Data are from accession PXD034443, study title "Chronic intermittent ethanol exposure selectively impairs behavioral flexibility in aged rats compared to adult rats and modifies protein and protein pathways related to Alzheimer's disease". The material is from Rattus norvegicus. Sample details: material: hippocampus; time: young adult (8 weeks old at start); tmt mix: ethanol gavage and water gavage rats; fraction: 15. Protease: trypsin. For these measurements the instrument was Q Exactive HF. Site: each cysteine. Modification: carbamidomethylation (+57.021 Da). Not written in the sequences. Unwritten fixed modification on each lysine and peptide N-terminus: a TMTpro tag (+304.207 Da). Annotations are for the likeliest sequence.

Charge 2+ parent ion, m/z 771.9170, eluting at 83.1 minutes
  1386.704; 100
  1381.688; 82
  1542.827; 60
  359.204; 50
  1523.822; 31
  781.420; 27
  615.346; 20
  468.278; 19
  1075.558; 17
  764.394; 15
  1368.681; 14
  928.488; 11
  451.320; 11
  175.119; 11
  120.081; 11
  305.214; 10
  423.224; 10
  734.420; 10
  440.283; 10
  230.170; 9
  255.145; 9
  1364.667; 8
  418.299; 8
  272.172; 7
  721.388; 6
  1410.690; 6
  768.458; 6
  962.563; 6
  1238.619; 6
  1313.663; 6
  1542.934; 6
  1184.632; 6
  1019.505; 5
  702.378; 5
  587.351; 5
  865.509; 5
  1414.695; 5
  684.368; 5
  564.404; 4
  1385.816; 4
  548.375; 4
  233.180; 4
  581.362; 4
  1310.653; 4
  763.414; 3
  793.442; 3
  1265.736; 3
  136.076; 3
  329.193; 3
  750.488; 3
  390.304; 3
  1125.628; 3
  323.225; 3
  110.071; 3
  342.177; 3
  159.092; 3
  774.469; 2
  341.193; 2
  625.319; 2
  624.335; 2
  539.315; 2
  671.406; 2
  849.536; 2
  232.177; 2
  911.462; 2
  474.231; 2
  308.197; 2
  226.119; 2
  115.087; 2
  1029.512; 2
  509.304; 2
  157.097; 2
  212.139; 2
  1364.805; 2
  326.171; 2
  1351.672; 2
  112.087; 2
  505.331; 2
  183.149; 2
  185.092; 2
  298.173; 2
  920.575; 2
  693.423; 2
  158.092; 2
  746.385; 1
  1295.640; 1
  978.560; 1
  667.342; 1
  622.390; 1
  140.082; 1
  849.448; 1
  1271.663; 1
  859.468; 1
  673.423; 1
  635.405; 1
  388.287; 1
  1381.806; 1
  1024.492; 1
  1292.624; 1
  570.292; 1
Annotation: 112.087 -> imm(R-NH3); 120.081 -> imm(F); 136.076 -> imm(Y); 158.092 -> y1-NH3; 175.119 -> y1; 255.145 -> y2-NH3; 272.172 -> y2; 305.214 -> whole tag; 308.197 -> internal PPL; 326.171 -> internal PLD; 341.193 -> y3-H2O; 342.177 -> y3-NH3; 359.204 -> y3; 423.224 -> internal PPLD; 440.283 -> a1; 468.278 -> b1; 474.231 -> y4; 570.292 -> y5-NH3; 587.351 -> a2; 615.346 -> b2; 667.342 -> y6-NH3; 684.368 -> y6; 734.420 -> a3; 764.394 -> y7-NH3; 781.420 -> y7; 859.468 -> b4; 911.462 -> y8-NH3; 928.488 -> y8; 1075.558 -> y9; 1184.632 -> b7; 1271.663 -> b8; 1542.827 -> p
Peptide: YFFPPLDSPR, probability 0.99
Elemental formula: C69[13C]7H108N14[15N]2O18 | Calculated monoisotopic mass: 1541.8203 Da | Precursor mass error: -0.6 ppm | Bonds covered: 8 of 9 | Neutral mass: 1541.819 Da | Order not shown by the fragments: P5-L6
Probably co-isolated: IYPDWLK (2+, m/z 771.96): 451.320 -> y1; 564.404 -> y2; 581.362 -> b2; 750.488 -> y3; 793.442 -> b4; 865.509 -> y4; 962.563 -> y5; 1125.628 -> y6